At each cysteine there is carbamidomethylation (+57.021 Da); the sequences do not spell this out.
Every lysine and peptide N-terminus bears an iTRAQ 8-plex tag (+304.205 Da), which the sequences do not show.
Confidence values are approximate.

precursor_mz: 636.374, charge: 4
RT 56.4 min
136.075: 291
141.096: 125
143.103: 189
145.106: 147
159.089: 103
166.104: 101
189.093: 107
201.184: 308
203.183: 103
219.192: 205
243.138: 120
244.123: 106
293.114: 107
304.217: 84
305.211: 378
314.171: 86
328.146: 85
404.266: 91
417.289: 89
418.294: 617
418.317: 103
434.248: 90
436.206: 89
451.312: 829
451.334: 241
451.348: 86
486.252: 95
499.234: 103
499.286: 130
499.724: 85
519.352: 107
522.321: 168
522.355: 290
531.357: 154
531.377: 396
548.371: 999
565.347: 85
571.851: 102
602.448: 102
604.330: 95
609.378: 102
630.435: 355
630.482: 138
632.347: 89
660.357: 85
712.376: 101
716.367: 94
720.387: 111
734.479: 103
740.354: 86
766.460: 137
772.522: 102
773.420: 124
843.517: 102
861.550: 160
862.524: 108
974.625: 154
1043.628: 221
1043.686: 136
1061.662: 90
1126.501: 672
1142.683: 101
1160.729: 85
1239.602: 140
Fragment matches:
y1 +K 451.31
y2 +P 548.37
y4 +VS 734.48
b1 +L 418.29
b2 +L 531.38
b6 861.55
b7 +L 974.63
b8 +S 1061.66
b9 +V 1160.73
y2-NH3 531.36
b6-H2O 843.52
b8-H2O 1043.63
a3 602.45
int(IEA) 314.17
Assignment: LLVSSGLSVIEATSFVSPK
Conf.: high
Elemental formula: C102[13C]14H196N26[15N]2O34 | Cleavages seen: 9 of 18

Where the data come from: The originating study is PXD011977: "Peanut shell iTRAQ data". Source organism: Arachis hypogaea. Sample details: run type: fraction series; material: shell; extract: high-pH reversed-phase peptide fraction; itraq channels: mixed treatment conditions. Digestion: trypsin. MS used: TripleTOF 5600.